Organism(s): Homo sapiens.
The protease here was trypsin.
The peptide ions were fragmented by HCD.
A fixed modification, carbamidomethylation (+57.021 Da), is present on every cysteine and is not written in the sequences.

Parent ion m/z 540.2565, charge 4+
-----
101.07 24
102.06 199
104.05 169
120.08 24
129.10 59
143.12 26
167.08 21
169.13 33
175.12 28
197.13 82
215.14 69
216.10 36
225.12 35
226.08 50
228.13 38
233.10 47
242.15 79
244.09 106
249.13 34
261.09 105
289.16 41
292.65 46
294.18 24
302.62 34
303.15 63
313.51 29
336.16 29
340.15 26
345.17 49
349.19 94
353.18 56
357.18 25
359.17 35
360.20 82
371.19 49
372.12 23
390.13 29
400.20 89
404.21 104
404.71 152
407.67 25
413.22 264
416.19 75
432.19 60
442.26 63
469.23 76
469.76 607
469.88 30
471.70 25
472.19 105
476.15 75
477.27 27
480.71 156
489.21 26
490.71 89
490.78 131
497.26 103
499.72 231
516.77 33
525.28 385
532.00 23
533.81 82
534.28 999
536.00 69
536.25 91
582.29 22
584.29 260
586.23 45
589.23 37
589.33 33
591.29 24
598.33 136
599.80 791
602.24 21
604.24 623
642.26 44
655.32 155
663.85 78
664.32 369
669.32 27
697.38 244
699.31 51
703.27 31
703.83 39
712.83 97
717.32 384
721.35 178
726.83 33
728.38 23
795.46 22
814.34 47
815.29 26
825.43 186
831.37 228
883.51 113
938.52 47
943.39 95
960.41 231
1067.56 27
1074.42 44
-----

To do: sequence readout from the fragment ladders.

The precursor's neutral mass is 2156.997 Da, given m/z 540.2565 and charge 4+.

Reading the y ions from the C-terminus, with water plus a proton (19.018) as the start:
y1 175.12: +156.10 = R
y2 289.16: +114.04 = N
y3 360.20: +71.04 = A
y4 497.26: +137.06 = H
y5 584.29: +87.03 = S
y6 697.38: +113.09 = L/I
y7 825.43: +128.05 = Q
y8 938.52: +113.09 = L/I
y9 1067.56: +129.04 = E
MH+ exceeds the last y ion by 1090.44, corresponding to an unread stretch

For the b series, read from the N-terminus and start from a proton (1.007):
b? 303.15: +302.14 = an unread stretch
b? 432.19: +129.04 = E
b? 489.21: +57.02 = G
b? 604.24: +115.03 = D
b? 717.32: +113.08 = L/I
b? 831.37: +114.05 = N
b? 960.41: +129.04 = E

The complement of y 1067.56 lies 131.04 from b 960.41: M

Combined: {302.14}EGDLNEMELQLSHANR. These steps give only the mass of each gap. L = Leu or Ile.

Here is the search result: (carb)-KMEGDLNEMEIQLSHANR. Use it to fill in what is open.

Gap 302.14 -> (carb)-KM (302.141)
Total: 2156.994 Da calculated, 2156.997 Da from the precursor.

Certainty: near certain
Peak annotations: 101.07 is immonium Q, 102.06 is immonium E, 104.05 is immonium M, 175.12 is y1, 216.10 is NE-CO internal, 226.08 is NE-H2O internal, 228.13 is LN internal, 233.10 is ME-CO internal, 242.15 is IQ internal, 244.09 is NE internal, 249.13 is y4^2, 261.09 is ME internal, 289.16 is y2, 292.65 is y5^2, 302.62 is b5^2, 303.15 is b2, 313.51 is y8^3, 349.19 is y6^2, 353.18 is EIQ-H2O internal, 357.18 is LNE internal, 359.17 is b6^2, 360.20 is y3, 371.19 is EIQ internal, 372.12 is EME-H2O internal, 390.13 is EME internal, 400.20 is y10^3, 404.21 is y7-H2O^2, 404.71 is y7-NH3^2, 407.67 is b7-NH3^2, 413.22 is y7^2, 416.19 is b7^2, 432.19 is b3, 469.76 is y8^2, 471.70 is b8-H2O^2, 480.71 is b8^2, 489.21 is b4, 497.26 is y4, 525.28 is y9-H2O^2, 534.28 is y9^2, 536.00 is p-NH3^4, 536.25 is p-NH3^4 M+1, 584.29 is y5, 586.23 is b5-H2O, 591.29 is y10-NH3^2, 599.80 is y10^2, 602.24 is b10-NH3^2, 604.24 is b5, 655.32 is y11-H2O^2, 664.32 is y11^2, 697.38 is y6, 699.31 is b6-H2O, 712.83 is y12-NH3^2, 717.32 is b6, 721.35 is y12^2, 814.34 is b7-NH3, 825.43 is y7, 831.37 is b7, 938.52 is y8, 943.39 is b8-NH3, 960.41 is b8, 1067.56 is y9, 1074.42 is b9-NH3